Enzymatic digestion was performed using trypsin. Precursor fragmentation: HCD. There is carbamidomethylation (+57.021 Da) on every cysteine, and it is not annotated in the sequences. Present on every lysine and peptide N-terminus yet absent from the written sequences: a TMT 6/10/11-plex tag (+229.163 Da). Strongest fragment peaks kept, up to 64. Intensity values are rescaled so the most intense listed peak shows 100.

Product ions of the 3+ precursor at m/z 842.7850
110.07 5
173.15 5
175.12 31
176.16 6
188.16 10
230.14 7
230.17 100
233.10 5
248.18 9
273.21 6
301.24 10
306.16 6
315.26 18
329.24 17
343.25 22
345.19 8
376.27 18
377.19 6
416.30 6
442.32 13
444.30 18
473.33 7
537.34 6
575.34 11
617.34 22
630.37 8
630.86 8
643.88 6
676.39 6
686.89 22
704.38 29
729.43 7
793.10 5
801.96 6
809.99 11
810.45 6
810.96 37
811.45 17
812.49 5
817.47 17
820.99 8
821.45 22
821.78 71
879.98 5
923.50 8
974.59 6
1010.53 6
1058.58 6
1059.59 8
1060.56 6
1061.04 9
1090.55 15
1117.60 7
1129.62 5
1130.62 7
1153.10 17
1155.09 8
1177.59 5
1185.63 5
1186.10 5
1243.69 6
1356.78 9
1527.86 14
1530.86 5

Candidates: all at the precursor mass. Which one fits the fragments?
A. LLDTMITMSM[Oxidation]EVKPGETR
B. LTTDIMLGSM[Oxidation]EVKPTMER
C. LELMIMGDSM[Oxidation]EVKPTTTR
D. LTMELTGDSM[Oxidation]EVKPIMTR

Candidate D. The number of matched b and y ions is 2 for A, 3 for B, 2 for C and 12 for D.

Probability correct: 0.99
Peak assignments:
y1 +R 175.12
y5 617.34
y6 +K 974.59
y7++ +V 537.34
b1 +L 343.25
b2 +T 444.30
b3 +M 575.34
b4 +E 704.38
b5 +L 817.47
b8 +TGD 1090.55
b9 +S 1177.59
b15++ 1060.56
a1 315.26
a2 416.30
a4 676.39
precursor-CH4SO+++ 821.45
intact tag 230.17